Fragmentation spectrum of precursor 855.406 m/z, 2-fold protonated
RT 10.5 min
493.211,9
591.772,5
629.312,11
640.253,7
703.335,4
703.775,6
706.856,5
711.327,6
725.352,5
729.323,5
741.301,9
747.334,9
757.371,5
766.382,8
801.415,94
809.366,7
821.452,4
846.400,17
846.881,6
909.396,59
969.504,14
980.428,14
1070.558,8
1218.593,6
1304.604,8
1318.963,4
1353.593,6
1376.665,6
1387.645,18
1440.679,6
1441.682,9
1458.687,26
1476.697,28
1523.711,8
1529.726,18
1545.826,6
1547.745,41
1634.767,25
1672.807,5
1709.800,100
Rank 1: SVGRQTTAPATM[+15.9949]STAASG [0.99]
Monoisotopic mass: 1708.8050 Da; Matched intensity: 82%; Bonds covered: 11 of 17; From protein: Calcium/calmodulin-dependent protein kinase type II subunit beta (Camk2b, P08413); Protein positions: 315-332; Taxon: Rattus norvegicus; Measured neutral mass: 1708.797 Da
Peaks accounted for: precursor at 1709.800 | b8 at 801.415 | y10 at 909.396 | b16 at 1547.745 | b15 at 1476.697 | b15-H2O at 1458.687 | b17 at 1634.767 | b16-H2O at 1529.726 | b14-H2O at 1387.645 | precursor-H2O^2 at 846.400 | b10 at 969.504 | y11 at 980.428 | y6 at 493.211 | y8 at 741.301 | b13 at 1304.604 | y16 at 1523.711 | b11 at 1070.558 | y7 at 640.253 | b17-NH3^2 at 809.366 | precursor-NH3^2 at 846.881 | b14^2 at 703.335

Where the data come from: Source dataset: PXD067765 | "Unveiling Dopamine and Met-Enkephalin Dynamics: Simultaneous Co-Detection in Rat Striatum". The sample is from Rattus norvegicus. The sample: material: striatal slice releasate; extract: C18 microbead capture. These peptides were analyzed without prior protease digestion. The experiment used timsTOF Pro 2 as its mass spectrometer.